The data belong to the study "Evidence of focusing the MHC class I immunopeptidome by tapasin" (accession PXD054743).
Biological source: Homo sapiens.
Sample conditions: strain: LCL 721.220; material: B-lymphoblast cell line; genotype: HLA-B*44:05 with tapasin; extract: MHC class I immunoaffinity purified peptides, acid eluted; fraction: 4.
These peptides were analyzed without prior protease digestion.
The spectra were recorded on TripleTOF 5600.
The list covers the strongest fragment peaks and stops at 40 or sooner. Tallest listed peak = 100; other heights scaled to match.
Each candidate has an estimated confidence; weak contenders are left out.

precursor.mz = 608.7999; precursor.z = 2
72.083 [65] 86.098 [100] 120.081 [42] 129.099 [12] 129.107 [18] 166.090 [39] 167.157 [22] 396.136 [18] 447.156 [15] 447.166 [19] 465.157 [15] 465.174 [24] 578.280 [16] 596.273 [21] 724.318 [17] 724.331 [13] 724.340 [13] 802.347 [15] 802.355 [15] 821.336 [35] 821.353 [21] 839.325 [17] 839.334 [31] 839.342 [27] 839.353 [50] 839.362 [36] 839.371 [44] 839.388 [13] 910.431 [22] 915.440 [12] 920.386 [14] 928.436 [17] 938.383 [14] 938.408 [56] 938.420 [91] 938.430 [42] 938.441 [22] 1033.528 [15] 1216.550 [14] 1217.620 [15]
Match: EEHSLQDVIF
Chance of being right: 90%
Molecular formula: C54H81N13O19; Calculated mass: 1215.5772 Da; Mass error: +6.6 ppm; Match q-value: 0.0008; Taxon: Homo sapiens; Observed mass: 1215.585 Da
Ion assignments:
ion	m/z
imm V	72.083
imm L/I	86.098
imm F	120.081
b(4)-H2O+	465.174
b(5)+	596.273
b(6)+	724.331
b(7)-H2O+	821.336
b(7)+	839.353
a(8)+	910.431
b(8)+	938.420